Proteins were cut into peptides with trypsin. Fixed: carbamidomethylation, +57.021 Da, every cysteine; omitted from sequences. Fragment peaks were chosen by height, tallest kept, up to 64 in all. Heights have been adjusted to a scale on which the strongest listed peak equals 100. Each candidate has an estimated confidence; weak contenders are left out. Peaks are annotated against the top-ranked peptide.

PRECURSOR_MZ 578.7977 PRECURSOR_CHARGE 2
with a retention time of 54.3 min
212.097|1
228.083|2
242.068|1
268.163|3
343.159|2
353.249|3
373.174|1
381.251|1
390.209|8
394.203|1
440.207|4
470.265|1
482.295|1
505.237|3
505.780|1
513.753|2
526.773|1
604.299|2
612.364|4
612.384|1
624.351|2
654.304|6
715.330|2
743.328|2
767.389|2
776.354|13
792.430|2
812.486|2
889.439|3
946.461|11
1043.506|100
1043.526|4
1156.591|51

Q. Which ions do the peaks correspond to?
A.
| m/z | ion |
|---|---|
| 390.209 | y3+ |
| 505.237 | y4+ |
| 604.299 | y5+ |
| 776.354 | y7+ |
| 889.439 | y8+ |
| 946.461 | y9+ |
| 1043.506 | y10+ |
| 268.163 | b3+ |
| 381.251 | b4+ |
| 767.389 | b8+ |
| 513.753 | y10-NH3++ |
| 353.249 | a4+ |
| 1156.591 | precursor+ |
| 343.159 | int. GLGD |
| 440.207 | int. PGLGD |

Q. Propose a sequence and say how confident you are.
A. IPGLGDVDWGK (prob. 95%)

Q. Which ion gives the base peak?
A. Peak at m/z 1043.506, assigned y10+: the last 10 residues (PGLGDVDWGK), charge 1+.

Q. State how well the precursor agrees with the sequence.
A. The theoretical m/z is 578.8035, which gives an error of -10.0 ppm.